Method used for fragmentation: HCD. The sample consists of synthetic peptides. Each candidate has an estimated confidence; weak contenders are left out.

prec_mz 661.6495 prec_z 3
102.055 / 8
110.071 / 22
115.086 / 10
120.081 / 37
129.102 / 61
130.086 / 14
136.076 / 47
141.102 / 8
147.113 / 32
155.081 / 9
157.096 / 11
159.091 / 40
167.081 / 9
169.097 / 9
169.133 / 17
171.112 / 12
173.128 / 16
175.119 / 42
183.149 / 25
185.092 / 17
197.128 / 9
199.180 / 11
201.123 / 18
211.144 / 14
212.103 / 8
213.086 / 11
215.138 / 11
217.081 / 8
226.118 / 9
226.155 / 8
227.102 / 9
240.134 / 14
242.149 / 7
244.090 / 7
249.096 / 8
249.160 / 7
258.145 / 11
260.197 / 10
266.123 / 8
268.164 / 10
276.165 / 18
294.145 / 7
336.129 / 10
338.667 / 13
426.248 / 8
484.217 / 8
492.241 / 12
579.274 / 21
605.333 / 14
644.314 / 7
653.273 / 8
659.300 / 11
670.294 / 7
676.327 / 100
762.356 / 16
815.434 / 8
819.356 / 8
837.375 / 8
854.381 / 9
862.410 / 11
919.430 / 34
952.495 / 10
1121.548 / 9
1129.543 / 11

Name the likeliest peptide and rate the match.
QHSPYGPSPLGWPSSETR
How sure: high
Other candidates: none in contention

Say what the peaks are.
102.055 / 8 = imm(E)
110.071 / 22 = imm(H)
115.086 / 10 = unassigned
120.081 / 37 = unassigned
129.102 / 61 = unassigned
130.086 / 14 = unassigned
136.076 / 47 = imm(Y)
141.102 / 8 = unassigned
147.113 / 32 = unassigned
155.081 / 9 = internal-GP
157.096 / 11 = internal-SP-CO
159.091 / 40 = imm(W)
167.081 / 9 = internal-SP-H2O
169.097 / 9 = unassigned
169.133 / 17 = unassigned
171.112 / 12 = internal-LG
173.128 / 16 = unassigned
175.119 / 42 = y1
183.149 / 25 = internal-PL-CO
185.092 / 17 = internal-SP
197.128 / 9 = unassigned
199.180 / 11 = unassigned
201.123 / 18 = unassigned
211.144 / 14 = internal-PL
212.103 / 8 = unassigned
213.086 / 11 = unassigned
215.138 / 11 = unassigned
217.081 / 8 = internal-SE
226.118 / 9 = unassigned
226.155 / 8 = unassigned
227.102 / 9 = unassigned
240.134 / 14 = unassigned
242.149 / 7 = unassigned
244.090 / 7 = unassigned
249.096 / 8 = b2-NH3
249.160 / 7 = unassigned
258.145 / 11 = unassigned
260.197 / 10 = unassigned
266.123 / 8 = b2
268.164 / 10 = internal-PLG
276.165 / 18 = y2
294.145 / 7 = unassigned
336.129 / 10 = b3-NH3
338.667 / 13 = y6²⁺
426.248 / 8 = unassigned
484.217 / 8 = unassigned
492.241 / 12 = y4
579.274 / 21 = y5
605.333 / 14 = unassigned
644.314 / 7 = unassigned
653.273 / 8 = b6-NH3
659.300 / 11 = y6-NH3
670.294 / 7 = b6
676.327 / 100 = y6
762.356 / 16 = unassigned
815.434 / 8 = unassigned
819.356 / 8 = unassigned
837.375 / 8 = unassigned
854.381 / 9 = b8
862.410 / 11 = y7
919.430 / 34 = y8
952.495 / 10 = unassigned
1121.548 / 9 = b11
1129.543 / 11 = unassigned

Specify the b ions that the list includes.
b2, b6, b8 and b11.

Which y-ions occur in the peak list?
y1, y2, y4, y5, y6, y7 and y8.

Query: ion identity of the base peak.
Assignment for m/z 676.327: y6, i.e. the last 6 residues (PSSETR), charge 1+.

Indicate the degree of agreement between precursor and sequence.
The computed m/z is 661.6500; the error is therefore -0.8 ppm.